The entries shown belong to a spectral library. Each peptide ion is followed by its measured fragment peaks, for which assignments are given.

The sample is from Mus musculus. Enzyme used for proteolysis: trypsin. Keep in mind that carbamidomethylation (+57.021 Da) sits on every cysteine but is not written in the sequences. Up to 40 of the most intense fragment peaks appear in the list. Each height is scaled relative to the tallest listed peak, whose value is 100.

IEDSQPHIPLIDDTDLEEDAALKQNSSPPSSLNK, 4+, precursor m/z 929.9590
- 129.102 | 36 = y1-18
- 183.149 | 11
- 215.139 | 63 = a2
- 235.119 | 45 = internal PH
- 243.133 | 54 = b2
- 261.155 | 19 = y2
- 348.201 | 20 = internal PHI
- 358.161 | 17 = b3
- 371.707 | 23 = y7(2+)
- 565.234 | 13
- 643.837 | 13 = y12(2+)
- 645.357 | 22 = y6
- 678.321 | 23
- 742.409 | 100 = y7
- 771.417 | 16 = y15(2+)
- 807.363 | 33 = b7
- 828.933 | 15 = y16(2+)
- 829.433 | 38 = y8
- 845.403 | 23 = b15(2+)
- 893.453 | 35 = y17(2+)
- 916.480 | 19 = y9
- 920.443 | 39 = b8
- 949.458 | 11 = y18-17(2+)
- 957.976 | 28 = y18(2+)
- 958.474 | 36 = y18(2+) 13C
- 1014.518 | 25 = y19(2+)
- 1030.516 | 16 = y10
- 1072.033 | 19 = y20(2+)
- 1117.564 | 16
- 1122.562 | 13 = y21(2+)
- 1130.576 | 29 = b10
- 1141.546 | 15 = y11-17
- 1158.566 | 23 = y11
- 1159.562 | 28 = y11 13C
- 1237.580 | 16 = y23(2+)
- 1243.667 | 14 = b11
- 1286.657 | 20 = y12
- 1294.631 | 12
- 1390.675 | 12 = y26-17(2+)
- 1399.207 | 29 = y26(2+)
Est. probability: 99%